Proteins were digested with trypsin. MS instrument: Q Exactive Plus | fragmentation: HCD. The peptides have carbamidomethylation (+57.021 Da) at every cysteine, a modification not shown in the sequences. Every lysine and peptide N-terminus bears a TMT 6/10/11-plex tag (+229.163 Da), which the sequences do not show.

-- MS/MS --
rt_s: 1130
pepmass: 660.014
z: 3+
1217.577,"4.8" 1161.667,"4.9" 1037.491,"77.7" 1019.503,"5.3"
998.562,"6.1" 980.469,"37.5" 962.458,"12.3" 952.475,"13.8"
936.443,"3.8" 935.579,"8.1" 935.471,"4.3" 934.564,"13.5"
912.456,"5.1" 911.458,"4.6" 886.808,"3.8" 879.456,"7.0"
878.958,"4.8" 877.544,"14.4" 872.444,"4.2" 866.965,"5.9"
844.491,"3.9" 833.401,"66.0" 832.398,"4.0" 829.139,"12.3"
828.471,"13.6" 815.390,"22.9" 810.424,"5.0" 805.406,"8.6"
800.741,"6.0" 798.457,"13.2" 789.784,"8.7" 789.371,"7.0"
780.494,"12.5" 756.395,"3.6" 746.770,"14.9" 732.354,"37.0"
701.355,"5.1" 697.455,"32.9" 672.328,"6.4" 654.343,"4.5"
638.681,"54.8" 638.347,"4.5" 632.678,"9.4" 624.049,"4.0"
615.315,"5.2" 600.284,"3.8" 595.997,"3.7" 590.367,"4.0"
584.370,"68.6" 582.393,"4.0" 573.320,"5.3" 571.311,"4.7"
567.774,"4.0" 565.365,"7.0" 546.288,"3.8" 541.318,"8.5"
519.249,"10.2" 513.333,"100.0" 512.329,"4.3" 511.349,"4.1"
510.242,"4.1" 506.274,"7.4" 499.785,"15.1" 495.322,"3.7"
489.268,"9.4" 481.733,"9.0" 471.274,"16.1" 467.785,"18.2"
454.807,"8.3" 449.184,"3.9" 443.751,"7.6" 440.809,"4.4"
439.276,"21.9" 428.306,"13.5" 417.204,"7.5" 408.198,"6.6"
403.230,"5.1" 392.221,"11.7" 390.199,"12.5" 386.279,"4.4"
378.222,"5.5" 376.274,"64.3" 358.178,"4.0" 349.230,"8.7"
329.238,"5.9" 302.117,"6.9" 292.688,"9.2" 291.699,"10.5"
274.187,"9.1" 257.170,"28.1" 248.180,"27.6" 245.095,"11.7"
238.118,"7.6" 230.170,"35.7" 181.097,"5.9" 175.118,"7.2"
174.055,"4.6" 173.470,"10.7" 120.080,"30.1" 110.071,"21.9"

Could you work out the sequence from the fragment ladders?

Charge 3+ and m/z 660.014 put the neutral mass of the precursor at 1977.020 Da.

y series, C-terminal residue first, counted from water plus a proton (19.018):
y1 376.274: +357.256 = K(+229.16)
y2 513.333: +137.059 = H
y3 584.370: +71.037 = A
y4 697.455: +113.085 = L/I
y5 844.491: +147.036 = M(+15.99)
y7 998.562: +154.071 = a gap (could be G + P, in either order)
Going from the last y ion to the whole peptide (MH+): 979.47 = an open gap

b ladder, read from the N-terminal end, beginning with a proton (1.007):
b1 390.199: +389.192 = C(+57.02) with the terminal +229.16
b2 489.268: +99.069 = V
b3 546.288: +57.020 = G
b ion 732.354: +186.066 = a gap (could be W, or A + D, or E + G, in either order)
b ion 833.401: +101.047 = T
b ion 980.469: +147.068 = F
b ion 1037.491: +57.022 = G

Between the cleavages of b 1037.491 and y 844.491, by the precursor mass: 97.05 = P

What the steps support is CVG[186.066]TFGPM(ox)LAHK; they leave the rest open. L is written for L/I.

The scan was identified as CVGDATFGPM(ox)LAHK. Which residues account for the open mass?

The gap of 186.066 is DA, calculated 186.064.
Calculated mass 1977.022 Da; observed 1977.020 Da.

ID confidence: 0.99
Peaks accounted for: 513.333 y2, 1037.491 b8, 584.370 y3, 833.401 b6, 376.274 y1, 638.681 p-CH4SO^3, 980.469 b7, 732.354 b5, 230.170 intact tag, 697.455 y4, 120.080 imm F, 257.170 y2^2, 815.390 b6-H2O, 439.276 y6-CH4SO^2, 110.071 imm H, 467.785 y7-CH4SO^2, 471.274 y6^2, 499.785 y7^2, 877.544 y6-CH4SO, 952.475 a7, 934.564 y7-CH4SO, 780.494 y5-CH4SO, 390.199 b1, 962.458 b7-H2O, 245.095 int(PM(ox)), 489.268 b2, 292.688 y3^2, 349.230 y4^2, 805.406 a6, 541.318 y8-CH4SO^2, 302.117 int(GPM(ox)), 998.562 y7, 573.320 y8^2, 1217.577 b10-CH4SO, 654.343 p-NH3^3, 358.178 int(PM(ox)L), 449.184 int(FGPM(ox)), 844.491 y5, 546.288 b3, 495.322 y2-H2O